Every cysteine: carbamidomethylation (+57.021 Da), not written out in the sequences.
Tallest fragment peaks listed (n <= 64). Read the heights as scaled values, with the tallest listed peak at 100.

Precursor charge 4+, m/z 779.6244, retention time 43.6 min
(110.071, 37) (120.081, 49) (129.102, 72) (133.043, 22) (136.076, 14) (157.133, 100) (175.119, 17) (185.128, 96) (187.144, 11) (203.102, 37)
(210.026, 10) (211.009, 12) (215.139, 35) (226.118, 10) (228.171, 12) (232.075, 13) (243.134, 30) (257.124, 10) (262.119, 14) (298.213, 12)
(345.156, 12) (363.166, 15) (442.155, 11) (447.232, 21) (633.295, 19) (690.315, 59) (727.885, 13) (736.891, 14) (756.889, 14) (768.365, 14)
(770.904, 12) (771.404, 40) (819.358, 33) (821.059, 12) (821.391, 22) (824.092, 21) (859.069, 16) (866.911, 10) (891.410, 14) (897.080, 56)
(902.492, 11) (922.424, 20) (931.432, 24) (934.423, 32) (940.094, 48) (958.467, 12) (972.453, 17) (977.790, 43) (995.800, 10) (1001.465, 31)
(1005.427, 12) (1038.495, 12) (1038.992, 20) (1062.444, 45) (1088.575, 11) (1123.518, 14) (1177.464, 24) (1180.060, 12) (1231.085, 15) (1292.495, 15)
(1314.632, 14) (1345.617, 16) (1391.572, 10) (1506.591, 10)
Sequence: LALENDTLVIRGEGKDVDDGGEEGGETGNR
Conf.: very strong
Mods: none | Error: -0.5 ppm | Share of listed intensity explained: 51% | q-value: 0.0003 | Residues whose order the peaks leave open: D6-T7, V9-K15, G21-E22, G25-E26, T27-N29
Peak assignments: 157.133 a2 | 185.128 b2 | 690.315 y7 | 897.080 y26^3 | 940.094 y27^3 | 1062.444 y11 | 977.790 y28^3 | 215.139 internal TL | 819.358 y8 | 1001.465 y29^3 | 243.134 internal LE | 1177.464 y12 | 447.232 y4 | 633.295 y6 | 175.119 y1 | 859.069 y25^3 | 1292.495 y13 | 1123.518 y22^2 | 1180.060 y23^2 | 298.213 b3 | 1005.427 y10 | 187.144 internal TL-CO | 1391.572 y14 | 1506.591 y15

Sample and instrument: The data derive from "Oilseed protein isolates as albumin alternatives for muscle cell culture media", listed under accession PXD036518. The digest was prepared with trypsin. Fragmentation: HCD; instrument: Orbitrap Exploris 480.